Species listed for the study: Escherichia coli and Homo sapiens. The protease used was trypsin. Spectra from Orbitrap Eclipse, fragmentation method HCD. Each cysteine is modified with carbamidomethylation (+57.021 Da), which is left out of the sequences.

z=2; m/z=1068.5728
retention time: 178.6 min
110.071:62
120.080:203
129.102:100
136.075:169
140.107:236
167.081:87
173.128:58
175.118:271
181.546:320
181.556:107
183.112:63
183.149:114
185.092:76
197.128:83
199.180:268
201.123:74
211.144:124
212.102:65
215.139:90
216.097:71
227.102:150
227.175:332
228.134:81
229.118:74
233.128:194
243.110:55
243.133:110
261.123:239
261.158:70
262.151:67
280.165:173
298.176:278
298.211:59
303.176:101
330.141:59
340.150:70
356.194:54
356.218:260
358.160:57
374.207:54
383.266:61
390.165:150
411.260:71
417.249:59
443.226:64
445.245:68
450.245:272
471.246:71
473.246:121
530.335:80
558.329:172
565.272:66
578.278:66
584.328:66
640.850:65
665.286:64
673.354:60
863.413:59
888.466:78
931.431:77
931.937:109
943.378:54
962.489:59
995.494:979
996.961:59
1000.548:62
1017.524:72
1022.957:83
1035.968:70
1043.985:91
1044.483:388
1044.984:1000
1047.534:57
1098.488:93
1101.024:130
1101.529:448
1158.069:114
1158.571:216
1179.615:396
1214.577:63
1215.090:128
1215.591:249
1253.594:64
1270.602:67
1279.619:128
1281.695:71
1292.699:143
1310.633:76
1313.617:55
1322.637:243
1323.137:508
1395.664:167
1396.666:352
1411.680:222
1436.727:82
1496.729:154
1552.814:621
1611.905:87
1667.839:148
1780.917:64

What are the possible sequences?
LLEIDPYLK[+56.0262]PYAVDFQR - probable, 90%

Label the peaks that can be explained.
m/z 120.080: imm F
m/z 136.075: imm Y
m/z 175.118: y1
m/z 199.180: a2
m/z 227.175: b2
m/z 303.176: y2
m/z 340.150: internal EID-H2O
m/z 356.218: b3
m/z 358.160: internal EID
m/z 374.207: internal PYL
m/z 445.245: internal K[+56.0262]PY
m/z 450.245: y3
m/z 471.246: internal LEID
m/z 558.329: internal PYLK[+56.0262]
m/z 565.272: y4
m/z 584.328: b5
m/z 995.494: y8
m/z 1179.615: y9
m/z 1292.699: y10
m/z 1552.814: y12
m/z 1667.839: y13
m/z 1780.917: y14

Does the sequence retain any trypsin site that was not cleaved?
No missed cleavages.

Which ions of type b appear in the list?
b2, b3 and b5.

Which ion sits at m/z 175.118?
You are looking at y1 at m/z 175.118, which corresponds to the last residue (R), charge 1+.

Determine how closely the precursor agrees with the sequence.
Theoretical m/z = 1068.5724, thus error = +0.4 ppm.